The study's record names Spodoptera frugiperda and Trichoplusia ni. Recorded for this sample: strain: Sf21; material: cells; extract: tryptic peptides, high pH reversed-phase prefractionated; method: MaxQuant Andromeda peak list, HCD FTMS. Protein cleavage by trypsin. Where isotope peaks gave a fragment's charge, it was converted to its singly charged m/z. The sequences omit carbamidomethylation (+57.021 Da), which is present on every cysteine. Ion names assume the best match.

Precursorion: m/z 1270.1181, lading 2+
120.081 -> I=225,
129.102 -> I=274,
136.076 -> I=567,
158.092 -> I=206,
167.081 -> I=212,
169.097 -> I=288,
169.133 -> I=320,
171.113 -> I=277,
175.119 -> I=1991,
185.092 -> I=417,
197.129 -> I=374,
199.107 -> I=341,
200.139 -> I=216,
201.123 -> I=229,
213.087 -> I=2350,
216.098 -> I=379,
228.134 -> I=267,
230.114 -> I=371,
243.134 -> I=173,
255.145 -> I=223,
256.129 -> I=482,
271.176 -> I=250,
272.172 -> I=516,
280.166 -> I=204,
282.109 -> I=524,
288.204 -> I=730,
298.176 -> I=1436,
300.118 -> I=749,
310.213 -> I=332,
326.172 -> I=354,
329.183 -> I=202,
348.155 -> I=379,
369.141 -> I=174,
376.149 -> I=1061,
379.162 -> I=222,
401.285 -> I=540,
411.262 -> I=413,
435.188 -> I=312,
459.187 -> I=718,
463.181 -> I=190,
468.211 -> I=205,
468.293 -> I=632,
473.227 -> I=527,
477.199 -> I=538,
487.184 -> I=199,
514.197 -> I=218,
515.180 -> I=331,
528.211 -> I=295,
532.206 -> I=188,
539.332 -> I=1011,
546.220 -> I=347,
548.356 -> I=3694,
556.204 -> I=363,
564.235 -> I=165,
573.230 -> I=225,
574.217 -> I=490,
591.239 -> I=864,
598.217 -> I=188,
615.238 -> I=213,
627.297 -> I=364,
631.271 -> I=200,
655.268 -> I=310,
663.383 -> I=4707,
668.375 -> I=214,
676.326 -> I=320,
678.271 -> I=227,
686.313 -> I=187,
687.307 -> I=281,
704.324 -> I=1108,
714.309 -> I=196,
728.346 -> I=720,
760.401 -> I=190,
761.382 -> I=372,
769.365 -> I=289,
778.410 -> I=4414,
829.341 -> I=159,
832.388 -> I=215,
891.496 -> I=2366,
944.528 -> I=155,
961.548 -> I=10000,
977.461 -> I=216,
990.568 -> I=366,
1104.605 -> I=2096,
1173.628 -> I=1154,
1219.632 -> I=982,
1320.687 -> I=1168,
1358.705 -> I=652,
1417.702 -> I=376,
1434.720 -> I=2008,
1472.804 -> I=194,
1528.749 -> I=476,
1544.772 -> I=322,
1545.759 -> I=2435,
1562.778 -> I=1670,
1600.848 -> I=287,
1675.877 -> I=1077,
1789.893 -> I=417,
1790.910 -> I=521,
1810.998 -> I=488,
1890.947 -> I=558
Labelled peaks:
- 175.119: y1
- 288.204: y2
- 401.285: y3
- 548.356: y4
- 663.383: y5
- 778.410: y6
- 891.496: y7
- 990.568: y8
- 1104.605: y9
- 1219.632: y10
- 1320.687: y11
- 1434.720: y12
- 1562.778: y13
- 1675.877: y14
- 1789.893: y15
- 1890.947: y16
- 977.461: b9
- 158.092: y1-NH3
- 271.176: y2-NH3
- 760.401: y6-H2O
- 761.382: y6-NH3
- 1417.702: y12-NH3
- 1544.772: y13-H2O
- 1545.759: y13-NH3
- 169.097: b2-H2O
- 256.129: b3-H2O
- 468.211: b5-H2O
- 631.271: b6-H2O
- 167.081: int SP-H2O
- 185.092: int SP
- 200.139: int NI-CO
- 213.087: int PD
- 216.098: int TN
- 228.134: int NI
- 282.109: int SPD-H2O
- 300.118: int SPD
- 329.183: int TNI
- 376.149: int PDY
- 379.162: int YTN
- 459.187: int QNTD
- 463.181: int SPDY
- 477.199: int PDYT
- 591.239: int PDYTN
- 704.324: int PDYTNI
- 120.081: imm F
- 136.076: imm Y
- 1790.910: y15 isotope
Potential peptides:
1. VSSPDYTNIQNTDNVLN[Deamidated]DFLLR (firm, 99%)
Explained intensity: 61%; Backbone bonds with an ion: 16 of 21; Measured neutral mass: 2538.222 Da; Residues the ladder does not order: V1-Y6